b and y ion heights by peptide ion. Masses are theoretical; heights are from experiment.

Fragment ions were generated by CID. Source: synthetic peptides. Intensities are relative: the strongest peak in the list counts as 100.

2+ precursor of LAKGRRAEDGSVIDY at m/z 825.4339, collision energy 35
997.554  12 b9; 753.484  1 b7; 734.897  100 b14(2+); 682.447  1 b6
677.383  6 b13(2+); 669.326  2 y12(2+); 653.314  2 y6; 640.815  1 y11(2+)
620.841  2 b12(2+); 562.765  1 y10(2+); 499.281  44 b9(2+); 441.767  3 b8(2+)

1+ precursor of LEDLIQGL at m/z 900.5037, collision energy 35
787.420  8 y7; 769.409  93 b7; 712.388  100 b6; 658.377  11 y6
584.329  91 b5; 543.350  6 y5; 471.245  43 b4; 430.266  14 y4
358.161  26 b3; 317.182  13 y3

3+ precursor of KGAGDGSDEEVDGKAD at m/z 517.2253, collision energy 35
946.375  32 b10; 817.332  9 b9; 733.336  6 y7; 711.287  2 y15(2+)
708.815  34 b15(2+); 688.290  6 b8; 682.776  1 y14(2+); 673.297  25 b14(2+)
618.747  1 y12(2+); 609.249  11 b13(2+); 604.294  36 y6; 580.739  31 b12(2+)
573.263  4 b7; 523.225  4 b11(2+); 505.225  100 y5; 489.207  2 y9(2+)
486.231  1 b6; 473.691  60 b10(2+); 431.693  2 y8(2+); 429.209  2 b5
409.170  10 b9(2+); 390.198  29 y4; 367.172  5 y7(2+); 344.648  2 b8(2+)
333.177  2 y3; 314.182  2 b4; 302.650  25 y6(2+); 215.108  1 b5(2+)
205.082  3 y2

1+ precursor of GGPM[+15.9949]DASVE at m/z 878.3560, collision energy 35
821.335  3 y8; 764.313  20 y7; 731.303  100 b8; 667.260  10 y6
632.234  33 b7; 545.202  17 b6; 520.225  1 y5; 474.165  14 b5
359.138  3 b4

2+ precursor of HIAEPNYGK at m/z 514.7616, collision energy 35
891.457  16 y8; 882.410  3 b8; 825.389  4 b7; 778.373  100 y7
707.336  5 y6; 662.326  5 b6; 578.293  23 y5; 451.230  12 b4
446.232  1 y8(2+); 367.198  4 y3; 322.187  2 b3; 251.150  39 b2
204.134  3 y2